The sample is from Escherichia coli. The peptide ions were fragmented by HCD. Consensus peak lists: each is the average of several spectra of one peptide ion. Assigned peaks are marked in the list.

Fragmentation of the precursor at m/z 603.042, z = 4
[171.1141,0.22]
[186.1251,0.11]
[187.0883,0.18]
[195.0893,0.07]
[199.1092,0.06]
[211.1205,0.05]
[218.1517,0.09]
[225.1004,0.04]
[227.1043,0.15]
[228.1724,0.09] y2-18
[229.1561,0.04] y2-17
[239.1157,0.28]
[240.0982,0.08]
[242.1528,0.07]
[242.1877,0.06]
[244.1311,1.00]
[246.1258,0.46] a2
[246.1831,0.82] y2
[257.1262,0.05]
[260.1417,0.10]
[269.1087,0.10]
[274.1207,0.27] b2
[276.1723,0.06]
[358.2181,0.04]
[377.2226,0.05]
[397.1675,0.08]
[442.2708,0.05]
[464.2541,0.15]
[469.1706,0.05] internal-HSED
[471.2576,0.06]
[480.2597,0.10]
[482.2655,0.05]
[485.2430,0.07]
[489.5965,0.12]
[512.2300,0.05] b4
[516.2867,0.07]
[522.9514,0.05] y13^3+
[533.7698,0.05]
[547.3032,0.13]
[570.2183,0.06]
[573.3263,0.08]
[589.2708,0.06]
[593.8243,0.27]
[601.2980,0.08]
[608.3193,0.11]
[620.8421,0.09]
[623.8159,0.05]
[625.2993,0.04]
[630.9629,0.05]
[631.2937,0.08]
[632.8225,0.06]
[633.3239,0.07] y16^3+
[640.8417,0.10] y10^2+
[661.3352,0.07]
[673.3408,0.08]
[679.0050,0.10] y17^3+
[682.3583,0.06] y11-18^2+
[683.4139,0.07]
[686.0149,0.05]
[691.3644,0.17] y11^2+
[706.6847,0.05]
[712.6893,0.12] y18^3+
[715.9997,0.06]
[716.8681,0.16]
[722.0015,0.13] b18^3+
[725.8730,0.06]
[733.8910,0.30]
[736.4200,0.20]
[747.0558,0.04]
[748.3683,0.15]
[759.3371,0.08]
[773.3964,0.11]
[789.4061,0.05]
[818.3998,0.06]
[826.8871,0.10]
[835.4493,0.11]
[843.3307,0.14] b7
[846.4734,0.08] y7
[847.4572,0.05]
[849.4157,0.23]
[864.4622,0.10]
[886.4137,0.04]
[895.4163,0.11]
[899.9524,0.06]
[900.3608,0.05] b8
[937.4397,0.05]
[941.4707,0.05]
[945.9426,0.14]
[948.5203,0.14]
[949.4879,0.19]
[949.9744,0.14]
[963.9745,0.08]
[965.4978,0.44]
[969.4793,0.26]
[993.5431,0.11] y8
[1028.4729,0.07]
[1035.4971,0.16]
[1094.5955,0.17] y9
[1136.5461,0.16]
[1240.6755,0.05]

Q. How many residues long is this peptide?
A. Length: 20 residues.

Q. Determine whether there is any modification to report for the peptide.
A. Nope.

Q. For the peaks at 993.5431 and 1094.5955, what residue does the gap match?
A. Observed difference: 101.0524. Matching residue: threonine (T). Residue mass: 101.0477.

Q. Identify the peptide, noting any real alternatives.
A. SWTHSEDGKTWTFTLRDDVK
Match confidence: 0.99
Other contenders: none found

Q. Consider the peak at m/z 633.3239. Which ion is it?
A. m/z 633.3239 represents y16^3+, namely the last 16 residues (SEDGKTWTFTLRDDVK), charge 3+.

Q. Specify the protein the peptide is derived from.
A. Nickel-binding periplasmic protein (nikA, P33590), residues 75 to 94.

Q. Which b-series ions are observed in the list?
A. b2, b4, b7, b8 and b18.

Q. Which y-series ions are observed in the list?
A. y2, y7, y8, y9, y10, y11, y13, y16, y17 and y18.